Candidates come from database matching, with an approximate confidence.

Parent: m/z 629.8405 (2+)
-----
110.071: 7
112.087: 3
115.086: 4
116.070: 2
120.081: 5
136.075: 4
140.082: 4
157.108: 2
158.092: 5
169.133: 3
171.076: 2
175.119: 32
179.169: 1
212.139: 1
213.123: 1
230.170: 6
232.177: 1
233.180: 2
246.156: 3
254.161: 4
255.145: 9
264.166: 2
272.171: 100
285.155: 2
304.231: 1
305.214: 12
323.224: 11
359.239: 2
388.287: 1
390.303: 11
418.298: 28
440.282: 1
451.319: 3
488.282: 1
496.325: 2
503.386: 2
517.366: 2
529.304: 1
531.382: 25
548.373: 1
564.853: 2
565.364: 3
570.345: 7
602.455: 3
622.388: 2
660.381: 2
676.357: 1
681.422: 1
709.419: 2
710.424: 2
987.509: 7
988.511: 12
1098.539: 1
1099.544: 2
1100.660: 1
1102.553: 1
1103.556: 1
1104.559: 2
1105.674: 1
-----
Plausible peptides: {"[TMTpro]-IFGSYDPR": 0.98}
Modified residues: a TMTpro tag on the N-terminus | Calculated monoisotopic mass: 1257.6678 Da | Backbone bonds with an ion: 6 of 7 | Protein match: Cathepsin G (CTSG, P08311) | Location: 175-182 | Protein's organism: Homo sapiens | Precursor neutral mass: 1257.666 Da
Identified fragments:
  112.087 imm R-NH3
  120.081 imm F
  136.075 imm Y
  157.108 y1-H2O
  158.092 y1-NH3
  175.119 y1
  254.161 y2-H2O
  255.145 y2-NH3
  272.171 y2
  305.214 cleaved tag
  390.303 a1
  418.298 b1
  565.364 b2
  622.388 b3
  681.422 a4
  709.419 b4
  987.509 b6

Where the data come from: Species of origin: Homo sapiens. Cleaved with trypsin. For these measurements the instrument was Orbitrap Exploris 480 and fragmentation was done by HCD.